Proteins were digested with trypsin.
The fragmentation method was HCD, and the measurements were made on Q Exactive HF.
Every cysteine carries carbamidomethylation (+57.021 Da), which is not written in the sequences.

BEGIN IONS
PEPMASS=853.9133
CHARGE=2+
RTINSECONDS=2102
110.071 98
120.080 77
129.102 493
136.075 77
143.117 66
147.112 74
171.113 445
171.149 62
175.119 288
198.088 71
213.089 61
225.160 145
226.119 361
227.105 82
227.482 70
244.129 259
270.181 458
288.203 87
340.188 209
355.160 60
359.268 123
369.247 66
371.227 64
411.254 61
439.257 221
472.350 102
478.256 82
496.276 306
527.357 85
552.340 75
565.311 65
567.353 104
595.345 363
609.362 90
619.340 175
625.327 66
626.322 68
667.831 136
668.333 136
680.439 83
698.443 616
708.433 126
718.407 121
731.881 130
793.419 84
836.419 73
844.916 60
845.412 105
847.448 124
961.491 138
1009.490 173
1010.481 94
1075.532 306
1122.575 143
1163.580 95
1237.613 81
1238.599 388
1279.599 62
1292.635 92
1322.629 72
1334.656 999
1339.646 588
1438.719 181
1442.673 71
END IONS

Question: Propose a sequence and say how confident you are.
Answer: (ac)-SDKPDLSEVEKFDR
Estimated confidence: firm

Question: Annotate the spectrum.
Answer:
* 120.080 = F immonium
* 175.119 = y1
* 355.160 = b3-H2O
* 565.311 = y4
* 667.831 = y11++
* 668.333 = y11++ M+1
* 731.881 = y12++
* 793.419 = y6
* 844.916 = precursor-H2O++
* 845.412 = precursor-NH3++
* 1009.490 = y8
* 1122.575 = y9
* 1237.613 = y10
* 1334.656 = y11
Further peaks fit a co-eluting peptide: VAVVTYNNEVTTEIR, 2+, precursor 854.45. Ions: b2 171.113, b3 270.181, y2 288.203, b4 369.247, y5 619.340, y6 718.407, y7 847.448, y8 961.491, y9 1075.532, y10 1238.599, y11 1339.646, y12 1438.719